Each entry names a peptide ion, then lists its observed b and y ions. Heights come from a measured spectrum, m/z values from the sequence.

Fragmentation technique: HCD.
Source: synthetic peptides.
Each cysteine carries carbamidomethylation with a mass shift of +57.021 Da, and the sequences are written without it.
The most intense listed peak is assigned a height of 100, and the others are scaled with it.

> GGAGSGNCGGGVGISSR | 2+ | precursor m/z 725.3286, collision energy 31
'115.050': 6 = b2, '175.119': 74 = y1, '186.087': 14 = b3, '243.109': 16 = b4, '262.151': 25 = y2
'330.141': 18 = b5, '349.183': 82 = y3, '387.162': 4 = b6, '395.214': 2 = y9^2, '462.267': 20 = y4
'475.230': 6 = y10^2, '501.205': 5 = b7, '519.289': 83 = y5, '560.762': 3 = y12^2, '604.278': 1 = y13^2
'618.357': 23 = y6, '632.789': 10 = y14^2, '675.378': 33 = y7, '732.400': 38 = y8, '775.279': 2 = b10
'789.421': 100 = y9, '832.300': 1 = b11, '931.369': 3 = b12, '949.452': 67 = y10, '1063.495': 23 = y11
'1120.516': 45 = y12, '1207.548': 9 = y13, '1264.570': 22 = y14, '1335.607': 2 = y15

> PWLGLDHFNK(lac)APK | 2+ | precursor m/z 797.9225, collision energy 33
'147.113': 43 = y1, '244.166': 73 = y2, '284.139': 100 = b2, '315.203': 19 = y3, '397.223': 10 = b3
'454.245': 9 = b4, '599.814': 7 = y10^2, '629.362': 12 = y5, '640.825': 6 = b10^2, '656.356': 23 = y11^2
'749.396': 16 = y12^2, '776.430': 11 = y6, '913.489': 20 = y7, '1028.516': 15 = y8, '1080.526': 6 = b9
'1141.600': 6 = y9, '1198.621': 35 = y10, '1280.642': 15 = b10, '1311.706': 35 = y11, '1351.679': 24 = b11

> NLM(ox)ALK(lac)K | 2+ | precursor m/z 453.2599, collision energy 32
'147.113': 39 = y1, '228.134': 41 = b2, '339.696': 3 = y5^2, '347.229': 71 = y2, '375.170': 28 = b3
'396.238': 34 = y6^2, '446.207': 3 = b4, '460.313': 31 = y3, '531.350': 100 = y4, '559.291': 8 = b5
'678.385': 100 = y5, '791.470': 3 = y6

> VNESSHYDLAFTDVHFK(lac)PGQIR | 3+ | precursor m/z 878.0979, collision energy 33
'175.119': 29 = y1, '214.119': 15 = b2, '288.203': 4 = y2, '343.161': 14 = b3, '459.264': 3 = y7^2
'473.283': 4 = y4, '527.793': 35 = y8^2, '570.336': 100 = y5, '577.327': 16 = y9^2, '634.841': 2 = y10^2
'654.284': 9 = b6, '685.365': 6 = y11^2, '740.323': 5 = b13^2, '758.899': 6 = y12^2, '770.452': 52 = y6
'794.418': 8 = y13^2, '817.348': 8 = b7, '850.960': 6 = y14^2, '858.387': 9 = b15^2, '908.473': 17 = y15^2
'917.520': 77 = y7, '931.921': 3 = b16^2, '932.374': 10 = b8, '990.005': 14 = y16^2, '1031.979': 5 = b17^2
'1045.458': 7 = b9, '1054.579': 37 = y8, '1058.534': 12 = y17^2, '1080.505': 10 = b18^2, '1102.050': 5 = y18^2
'1116.496': 16 = b10, '1145.566': 5 = y19^2, '1153.648': 13 = y9, '1210.088': 3 = y20^2, '1263.564': 4 = b11
'1268.675': 7 = y10, '1369.722': 9 = y11, '1479.639': 20 = b13, '1516.791': 7 = y12, '1578.707': 9 = b14
'1587.828': 3 = y13

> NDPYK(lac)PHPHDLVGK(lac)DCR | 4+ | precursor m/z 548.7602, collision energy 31
'175.119': 100 = y1, '230.077': 37 = b2, '307.160': 7 = y7^3, '354.161': 7 = y5^2, '425.191': 9 = b10^3
'490.193': 1 = b4, '495.909': 12 = b12^3, '517.750': 10 = y8^2, '634.806': 10 = y10^2, '650.293': 5 = y4
'690.309': 21 = b5, '743.360': 14 = b12^2, '806.383': 5 = y6, '851.920': 10 = y13^2, '924.421': 3 = b7
'929.442': 8 = b15^2

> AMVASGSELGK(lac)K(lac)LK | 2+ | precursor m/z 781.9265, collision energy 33
'147.113': 12 = y1, '203.085': 100 = b2, '260.197': 9 = y2, '302.153': 52 = b3, '373.190': 10 = b4
'460.222': 2 = b5, '460.313': 34 = y3, '517.244': 1 = b6, '523.808': 1 = y8^2, '552.319': 1 = y9^2
'595.835': 1 = y10^2, '604.276': 1 = b7, '631.354': 1 = y11^2, '660.429': 14 = y4, '717.451': 55 = y5
'733.319': 1 = b8, '830.535': 36 = y6, '846.403': 1 = b9, '959.577': 21 = y7, '1046.609': 23 = y8
'1103.631': 56 = y9, '1190.663': 87 = y10, '1261.700': 71 = y11, '1360.768': 17 = y12

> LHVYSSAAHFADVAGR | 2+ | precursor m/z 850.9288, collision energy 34
'175.119': 100 = y1, '232.140': 23 = y2, '251.150': 11 = b2, '303.178': 22 = y3, '794.387': 30 = y15^2
'829.420': 12 = b8, '943.474': 19 = y9, '1014.512': 6 = y10, '1184.585': 17 = b11, '1398.680': 28 = b13
'1469.717': 19 = b14, '1526.739': 62 = b15

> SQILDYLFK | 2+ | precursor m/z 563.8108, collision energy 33
'147.113': 13 = y1, '216.098': 100 = b2, '294.181': 33 = y2, '329.182': 9 = b3, '407.265': 14 = y3
'570.329': 19 = y4, '685.356': 19 = y5, '798.440': 40 = y6, '911.524': 43 = y7

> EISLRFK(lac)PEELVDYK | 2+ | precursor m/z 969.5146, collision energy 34
'147.113': 45 = y1, '243.134': 6 = b2, '310.176': 89 = y2, '330.166': 8 = b3, '425.203': 34 = y3
'448.224': 4 = y7^2, '524.271': 16 = y4, '637.356': 13 = y5, '766.398': 12 = y6, '895.441': 5 = y7
'896.462': 4 = b14^2, '992.494': 100 = y8

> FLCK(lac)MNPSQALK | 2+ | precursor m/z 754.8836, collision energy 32
'147.113': 100 = y1, '260.197': 19 = y2, '261.160': 44 = b2, '331.234': 24 = y3, '421.190': 14 = b3
'433.699': 13 = b6^2, '459.293': 5 = y4, '621.307': 5 = b4, '624.807': 9 = y10^2, '643.377': 86 = y6
'757.420': 66 = y7, '888.461': 62 = y8, '1088.577': 36 = y9, '1361.692': 2 = y11

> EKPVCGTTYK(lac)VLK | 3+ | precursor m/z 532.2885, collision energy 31
'147.113': 100 = y1, '258.145': 49 = b2, '260.197': 50 = y2, '359.265': 22 = y3, '361.726': 9 = y5^2
'412.250': 19 = y6^2, '454.266': 6 = b4, '559.381': 45 = y4, '614.297': 12 = b5, '618.800': 4 = b10^2
'620.834': 3 = y10^2, '722.445': 83 = y5, '823.492': 50 = y6, '924.540': 16 = y7, '981.562': 23 = y8
'1240.661': 1 = y10

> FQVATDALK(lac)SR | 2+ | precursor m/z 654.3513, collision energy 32
'175.119': 10 = y1, '262.151': 5 = y2, '276.134': 100 = b2, '375.203': 67 = b3, '381.211': 5 = y6^2
'462.267': 12 = y3, '575.351': 12 = y4, '646.388': 23 = y5, '761.415': 28 = y6, '862.463': 41 = y7
'933.500': 44 = y8, '1032.568': 76 = y9, '1133.584': 4 = b10